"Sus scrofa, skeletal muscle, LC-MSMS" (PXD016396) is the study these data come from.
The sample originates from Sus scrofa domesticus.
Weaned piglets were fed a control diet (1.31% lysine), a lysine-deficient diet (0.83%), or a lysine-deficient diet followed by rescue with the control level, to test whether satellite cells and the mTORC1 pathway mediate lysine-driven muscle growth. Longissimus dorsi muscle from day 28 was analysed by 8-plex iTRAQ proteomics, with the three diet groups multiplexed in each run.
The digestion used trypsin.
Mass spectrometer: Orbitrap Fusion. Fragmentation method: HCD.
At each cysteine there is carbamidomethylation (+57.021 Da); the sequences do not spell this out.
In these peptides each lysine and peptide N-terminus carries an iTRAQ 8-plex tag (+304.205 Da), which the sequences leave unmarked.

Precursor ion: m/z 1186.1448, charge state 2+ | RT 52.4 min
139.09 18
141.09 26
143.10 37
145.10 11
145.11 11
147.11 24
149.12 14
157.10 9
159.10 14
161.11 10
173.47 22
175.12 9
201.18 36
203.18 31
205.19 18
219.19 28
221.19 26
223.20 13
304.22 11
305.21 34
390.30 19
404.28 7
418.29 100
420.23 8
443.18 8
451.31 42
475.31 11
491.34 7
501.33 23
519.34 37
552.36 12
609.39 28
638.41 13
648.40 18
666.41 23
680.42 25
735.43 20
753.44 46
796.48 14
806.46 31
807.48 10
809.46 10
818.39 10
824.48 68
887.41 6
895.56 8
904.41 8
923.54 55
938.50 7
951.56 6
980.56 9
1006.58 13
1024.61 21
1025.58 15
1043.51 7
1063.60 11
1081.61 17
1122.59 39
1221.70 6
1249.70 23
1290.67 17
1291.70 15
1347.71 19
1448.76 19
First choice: LTFSAVTGPAPSEEAGTK
Estimated probability: 0.99
Could also be: none close
PTMs: only the fixed ones
Molecular formula: C91[13C]14H171N25[15N]2O34
Bond coverage: 15 of 17
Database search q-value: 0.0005
Protein's organism: Sus scrofa
Peak annotations: 390.30 -> a1, 418.29 -> b1, 443.18 -> int(PSEE), 451.31 -> y1, 491.34 -> a2, 501.33 -> b2-H2O, 519.34 -> b2, 552.36 -> y2, 609.39 -> y3, 638.41 -> a3, 648.40 -> b3-H2O, 666.41 -> b3, 680.42 -> y4, 735.43 -> b4-H2O, 753.44 -> b4, 796.48 -> a5, 806.46 -> b5-H2O, 809.46 -> y5, 824.48 -> b5, 923.54 -> b6, 938.50 -> y6, 1006.58 -> b7-H2O, 1024.61 -> b7, 1063.60 -> b8-H2O, 1081.61 -> b8, 1122.59 -> y8, 1249.70 -> b10, 1290.67 -> y10, 1347.71 -> y11, 1448.76 -> y12